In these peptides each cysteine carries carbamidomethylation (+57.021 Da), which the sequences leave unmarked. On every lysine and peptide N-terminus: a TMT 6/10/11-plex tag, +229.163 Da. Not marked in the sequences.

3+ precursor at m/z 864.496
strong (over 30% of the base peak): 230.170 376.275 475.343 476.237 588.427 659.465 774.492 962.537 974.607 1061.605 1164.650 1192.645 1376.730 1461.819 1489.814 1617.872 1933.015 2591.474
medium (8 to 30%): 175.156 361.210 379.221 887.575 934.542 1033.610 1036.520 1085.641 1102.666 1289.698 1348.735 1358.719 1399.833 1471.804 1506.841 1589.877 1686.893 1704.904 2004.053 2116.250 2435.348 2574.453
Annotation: y1 +K = 376.275, y2 +V = 475.343, y3 +L = 588.427, y4 +A = 659.465, y5 +D = 774.492, y6 +L = 887.575, y7 +S = 974.607, y8 +Q = 1102.666, y11 +PSI = 1399.833, y15 = 2116.250, b1 +M = 361.210, b2 +N[+0.9840] = 476.237, b4 +KE = 962.537, b5 +V = 1061.605, b6 +M = 1192.645, b7 +P = 1289.698, b8 +S = 1376.730, b9 +I = 1489.814, b10 +Q = 1617.872, b11 +S = 1704.904, b13 +LD = 1933.015, b14 +A = 2004.053, y8-17 = 1085.641, b8-18 = 1358.719, b9-18 = 1471.804, b11-18 = 1686.893, a4 = 934.542, a5 = 1033.610, a6 = 1164.650, a8 = 1348.735, a9 = 1461.819, a10 = 1589.877, p = 2591.474, whole tag = 230.170
Hits:
#1 MN[+0.9840]KEVMPSIQSLDALVK, almost certain
PTMs: deamidation on N2
Molecular formula: C106[13C]12H202N23[15N]3O33S2
Calculated monoisotopic mass: 2590.4683 Da
Intensity explained: 94%
Taxon: Homo sapiens
Precursor neutral mass: 2590.466 Da
Residues the ladder does not order: K3-E4

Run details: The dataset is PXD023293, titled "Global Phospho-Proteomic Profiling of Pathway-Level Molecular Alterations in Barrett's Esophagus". The biological material was derived from Homo sapiens. Sample details: material: esophageal biopsy; multiplexed: Barrett's esophagus, paired adjacent normal and non-Barrett's control biopsies. Proteolysis was carried out with trypsin. Tandem mass spectra were obtained on Q Exactive HF-X. Processing: isotope clusters collapsed and converted to charge 1; other peaks left as measured.